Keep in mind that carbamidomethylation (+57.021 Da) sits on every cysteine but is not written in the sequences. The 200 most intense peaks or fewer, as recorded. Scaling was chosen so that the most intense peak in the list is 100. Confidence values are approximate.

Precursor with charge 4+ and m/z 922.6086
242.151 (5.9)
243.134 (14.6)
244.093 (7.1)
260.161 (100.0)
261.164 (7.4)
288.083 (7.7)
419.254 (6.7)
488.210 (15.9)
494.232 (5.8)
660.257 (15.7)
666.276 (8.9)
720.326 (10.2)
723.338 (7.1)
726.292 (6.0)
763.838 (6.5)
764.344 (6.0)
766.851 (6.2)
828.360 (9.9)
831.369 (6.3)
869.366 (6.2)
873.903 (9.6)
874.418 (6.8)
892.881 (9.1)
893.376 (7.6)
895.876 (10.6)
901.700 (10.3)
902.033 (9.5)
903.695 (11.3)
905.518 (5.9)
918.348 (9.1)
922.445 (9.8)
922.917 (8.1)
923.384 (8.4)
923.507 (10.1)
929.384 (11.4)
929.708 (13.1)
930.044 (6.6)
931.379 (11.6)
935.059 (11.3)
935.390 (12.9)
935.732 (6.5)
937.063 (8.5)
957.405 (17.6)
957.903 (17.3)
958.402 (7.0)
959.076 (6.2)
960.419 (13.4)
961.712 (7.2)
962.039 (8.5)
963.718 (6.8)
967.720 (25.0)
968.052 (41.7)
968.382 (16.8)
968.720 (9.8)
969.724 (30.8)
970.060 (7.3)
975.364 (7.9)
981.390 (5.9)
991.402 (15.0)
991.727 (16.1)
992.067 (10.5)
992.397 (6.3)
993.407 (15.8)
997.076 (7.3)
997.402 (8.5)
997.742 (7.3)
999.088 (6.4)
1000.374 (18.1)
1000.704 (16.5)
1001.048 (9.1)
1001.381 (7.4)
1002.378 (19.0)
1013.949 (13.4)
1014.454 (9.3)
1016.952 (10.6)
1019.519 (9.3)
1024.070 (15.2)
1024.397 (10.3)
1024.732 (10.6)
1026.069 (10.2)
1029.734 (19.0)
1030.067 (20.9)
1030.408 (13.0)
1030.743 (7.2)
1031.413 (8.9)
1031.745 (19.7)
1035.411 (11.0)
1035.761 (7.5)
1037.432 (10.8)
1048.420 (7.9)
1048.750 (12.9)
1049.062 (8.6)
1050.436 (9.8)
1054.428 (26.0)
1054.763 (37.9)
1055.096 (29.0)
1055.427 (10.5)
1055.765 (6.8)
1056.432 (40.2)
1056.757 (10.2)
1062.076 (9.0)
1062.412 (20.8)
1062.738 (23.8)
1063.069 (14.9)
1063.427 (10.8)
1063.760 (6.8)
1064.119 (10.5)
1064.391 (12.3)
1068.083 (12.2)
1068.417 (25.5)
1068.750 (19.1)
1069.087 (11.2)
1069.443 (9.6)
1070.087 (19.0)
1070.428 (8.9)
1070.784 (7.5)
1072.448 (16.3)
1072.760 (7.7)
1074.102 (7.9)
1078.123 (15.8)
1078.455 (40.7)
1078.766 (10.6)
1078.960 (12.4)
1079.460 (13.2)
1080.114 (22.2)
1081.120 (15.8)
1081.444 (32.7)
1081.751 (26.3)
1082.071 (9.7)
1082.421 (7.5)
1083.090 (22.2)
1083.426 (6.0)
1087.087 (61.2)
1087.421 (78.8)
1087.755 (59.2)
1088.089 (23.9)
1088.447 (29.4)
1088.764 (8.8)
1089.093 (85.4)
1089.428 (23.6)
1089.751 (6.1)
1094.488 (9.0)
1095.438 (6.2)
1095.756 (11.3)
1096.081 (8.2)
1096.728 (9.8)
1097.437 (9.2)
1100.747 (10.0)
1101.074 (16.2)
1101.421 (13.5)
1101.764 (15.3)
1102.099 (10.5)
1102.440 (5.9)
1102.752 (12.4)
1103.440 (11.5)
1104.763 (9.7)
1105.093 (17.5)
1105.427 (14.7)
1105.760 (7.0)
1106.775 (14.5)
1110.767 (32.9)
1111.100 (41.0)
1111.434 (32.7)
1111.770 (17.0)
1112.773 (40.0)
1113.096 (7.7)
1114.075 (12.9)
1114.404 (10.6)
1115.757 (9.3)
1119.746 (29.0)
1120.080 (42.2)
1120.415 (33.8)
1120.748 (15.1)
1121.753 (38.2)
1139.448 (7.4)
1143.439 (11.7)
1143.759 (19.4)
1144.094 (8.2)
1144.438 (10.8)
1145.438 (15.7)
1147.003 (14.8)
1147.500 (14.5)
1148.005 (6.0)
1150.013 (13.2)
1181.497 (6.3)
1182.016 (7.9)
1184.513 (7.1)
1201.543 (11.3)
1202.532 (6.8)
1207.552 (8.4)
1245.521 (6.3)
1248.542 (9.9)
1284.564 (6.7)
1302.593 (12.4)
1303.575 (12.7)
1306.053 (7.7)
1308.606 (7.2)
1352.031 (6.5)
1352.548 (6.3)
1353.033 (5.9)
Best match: TRDDGDEEGLLTHSEEELEHS[Phospho]QDT[Phospho]DADDGALQ
Estimated probability: 99%
PTMs: phosphorylation on S21 and phosphorylation on T24 | Monoisotopic mass: 3686.4054 Da | Error: -0.0 ppm | Bond coverage: 23 of 31 | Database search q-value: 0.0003 | Protein match: RNA-binding protein Raly (RALY, Q9UKM9) | Residues: 275-306 | Taxon: Homo sapiens
Ion assignments: 260.161 y2+, 1120.080 b29+++ iso1, 1078.455 b19++, 1120.415 b29+++ iso2, 1088.447 b10+, 1119.746 b29+++, 1062.738 b27+++ iso1, 1062.412 b27+++, 1000.374 b25+++, 957.405 b17++, 957.903 b17++ iso1, 1000.704 b25+++ iso1, 1101.074 b28+++ iso1, 488.210 b4+, 660.257 b6+, 1024.070 b26+++, 1120.748 b29+++ iso3, 1063.069 b27+++ iso2, 1147.003 b20++, 243.134 y2-NH3+, 1147.500 b20++ iso1, 1013.949 b18++, 1079.460 b19++ iso2, 1048.750 y27+++ iso1, 1078.960 b19++ iso1, 1302.593 b12+, 1143.439 b30+++, 1201.543 b11+, 1024.732 b26+++ iso2, 1024.397 b26+++ iso1, 901.700 b23+++, 720.326 b13++, 1100.747 b28+++, 828.360 b15++, 1069.443 b19-H2O++, 902.033 b23+++ iso1, 1014.454 b18++ iso1, 918.348 b8+, 1001.048 b25+++ iso2, 892.881 b16++, 975.364 b9+, 1048.420 y27+++, 288.083 int. DDG, 893.376 b16++ iso1, 1001.381 b25+++ iso3, 261.164 y2+ iso1, 244.093 int. DGA, 1184.513 b11-NH3+, 958.402 b17++ iso2, 1284.564 b12-H2O+, 763.838 b14++, 1352.031 b23++, 1181.497 b21-H3PO4++, 1245.521 b22-H3PO4++, 764.344 b14++ iso1, 1148.005 b20++ iso2, 242.151 y2-H2O+

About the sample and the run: The sample material stems from Homo sapiens. Experimental condition: strain: Jurkat (CD22BBz CAR clone) co-incubated with NALM6; material: cells; time: 15 min co-incubation; extract: phosphopeptides (TiO2 and Fe-NTA enrichment); fraction: high pH fraction 6. Protein cleavage by trypsin. Peptides were fragmented with HCD and the spectra were recorded on Q Exactive HF-X.